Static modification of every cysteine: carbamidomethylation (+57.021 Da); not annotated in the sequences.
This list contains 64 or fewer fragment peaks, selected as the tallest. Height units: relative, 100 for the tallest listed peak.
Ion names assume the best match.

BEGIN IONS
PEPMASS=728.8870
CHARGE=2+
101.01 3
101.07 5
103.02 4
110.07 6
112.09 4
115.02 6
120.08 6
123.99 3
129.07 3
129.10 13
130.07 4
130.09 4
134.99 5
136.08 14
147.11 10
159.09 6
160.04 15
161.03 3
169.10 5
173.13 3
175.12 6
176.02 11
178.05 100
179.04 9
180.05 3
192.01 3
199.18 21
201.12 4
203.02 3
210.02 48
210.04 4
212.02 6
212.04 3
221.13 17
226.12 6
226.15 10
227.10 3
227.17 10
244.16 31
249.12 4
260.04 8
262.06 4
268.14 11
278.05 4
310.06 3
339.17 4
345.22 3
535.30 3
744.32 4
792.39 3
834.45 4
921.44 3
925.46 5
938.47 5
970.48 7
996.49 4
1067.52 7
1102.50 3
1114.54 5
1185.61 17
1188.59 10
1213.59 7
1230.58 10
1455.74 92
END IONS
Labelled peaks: y1-H2O 129.10 | y1-NH3 130.09 | immonium Y 136.08 | y1 147.11 | a2 199.18 | y2-H2O 226.15 | b2 227.17 | y2 244.16 | y9 925.46 | b9 970.48 | y10 996.49 | y11 1067.52 | b11 1114.54 | b12 1213.59 | y12 1230.58
Best hit: LIYAASTLDSGVPK with a sodium ion in place of a proton (+21.982 Da); the site is not settled
Estimated confidence: 90%
Protein match: Immunoglobulin kappa chain variable 9-124 (Igkv9-124, A0A0G2JDR3)
Observed mass: 1455.759 Da

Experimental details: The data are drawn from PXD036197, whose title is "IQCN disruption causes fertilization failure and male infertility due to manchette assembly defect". Source organism: Mus musculus. The study examines how loss of the IQ-motif protein IQCN causes sperm head defects and fertilization failure. Calmodulin was immunoprecipitated from testes of wild-type and Iqcn knockout mice (two per group) and co-precipitated proteins were quantified label-free by LC-MS to find calmodulin-binding proteins altered by IQCN loss. Recorded for this sample: strain: C57BL/6J; material: testis; time: 8 weeks of age; extract: calmodulin immunoprecipitation eluate. The protein sample was treated with trypsin for digestion. Acquisition was done on Q Exactive HF. Fragment peaks have been charge-reduced to 1+ wherever their charge could be determined.